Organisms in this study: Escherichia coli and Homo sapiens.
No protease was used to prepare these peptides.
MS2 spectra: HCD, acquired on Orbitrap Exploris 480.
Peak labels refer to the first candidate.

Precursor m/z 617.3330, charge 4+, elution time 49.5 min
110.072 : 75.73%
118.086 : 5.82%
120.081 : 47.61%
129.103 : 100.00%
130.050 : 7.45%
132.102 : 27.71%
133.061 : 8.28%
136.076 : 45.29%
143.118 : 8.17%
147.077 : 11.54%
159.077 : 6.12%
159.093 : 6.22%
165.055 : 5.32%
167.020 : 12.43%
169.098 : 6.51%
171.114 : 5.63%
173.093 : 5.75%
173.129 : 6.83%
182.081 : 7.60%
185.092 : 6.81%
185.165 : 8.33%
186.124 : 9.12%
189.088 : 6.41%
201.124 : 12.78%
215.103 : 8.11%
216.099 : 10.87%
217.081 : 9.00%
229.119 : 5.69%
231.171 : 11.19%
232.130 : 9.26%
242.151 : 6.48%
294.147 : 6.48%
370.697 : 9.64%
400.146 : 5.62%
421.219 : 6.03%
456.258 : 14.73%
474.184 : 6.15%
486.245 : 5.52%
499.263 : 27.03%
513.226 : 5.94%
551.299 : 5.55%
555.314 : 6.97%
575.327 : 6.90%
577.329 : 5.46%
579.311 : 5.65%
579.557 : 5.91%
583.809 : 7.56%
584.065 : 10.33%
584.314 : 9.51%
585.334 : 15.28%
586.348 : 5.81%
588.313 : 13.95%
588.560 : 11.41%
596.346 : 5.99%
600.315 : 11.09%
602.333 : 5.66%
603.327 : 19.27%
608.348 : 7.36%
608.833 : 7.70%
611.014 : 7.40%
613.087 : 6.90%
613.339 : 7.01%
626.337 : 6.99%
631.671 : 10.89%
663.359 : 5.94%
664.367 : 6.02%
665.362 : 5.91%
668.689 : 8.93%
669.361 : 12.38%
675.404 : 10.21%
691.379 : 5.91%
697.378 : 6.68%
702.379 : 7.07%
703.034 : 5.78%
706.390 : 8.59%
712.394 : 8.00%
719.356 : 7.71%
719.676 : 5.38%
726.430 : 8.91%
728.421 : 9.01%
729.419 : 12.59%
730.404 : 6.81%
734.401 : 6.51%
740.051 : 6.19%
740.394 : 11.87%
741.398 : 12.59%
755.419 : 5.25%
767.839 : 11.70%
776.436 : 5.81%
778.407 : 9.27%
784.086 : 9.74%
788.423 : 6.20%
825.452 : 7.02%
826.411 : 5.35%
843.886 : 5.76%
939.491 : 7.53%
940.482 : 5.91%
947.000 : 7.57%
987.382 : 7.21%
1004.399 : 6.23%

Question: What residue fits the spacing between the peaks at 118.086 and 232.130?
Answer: The separation is 114.044, consistent with asparagine (N) at residue mass 114.043.

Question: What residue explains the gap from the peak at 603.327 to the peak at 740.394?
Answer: The observed gap, 137.067, agrees with the residue mass of histidine (H), 137.059.

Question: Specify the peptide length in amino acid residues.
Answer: 21 residues long.

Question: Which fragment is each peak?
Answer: Imm-H = 110.072, b2-NH3++ = 120.081, b5 = 603.327, b4 = 456.258, b12++ = 741.398, b17+++ = 669.361, b6 = 740.394, b16+++ = 631.671, b6++ = 370.697, y2 = 232.130, y2-NH3 = 215.103, a6 = 712.394, b16++ = 947.000, b14++ = 825.452, precursor-NH3++++ M+1 = 613.339, precursor-NH3++++ = 613.087, b7++ = 421.219, y1 = 118.086

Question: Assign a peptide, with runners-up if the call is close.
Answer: RVAEFHTELERLPAKDIQTNV
Probability: 0.99

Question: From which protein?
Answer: 26S proteasome non-ATPase regulatory subunit 8 (PSMD8, P48556, Homo sapiens), residues 204 to 224.

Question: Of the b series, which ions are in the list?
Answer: b4, b5, b6, b7, b12, b14, b16 and b17.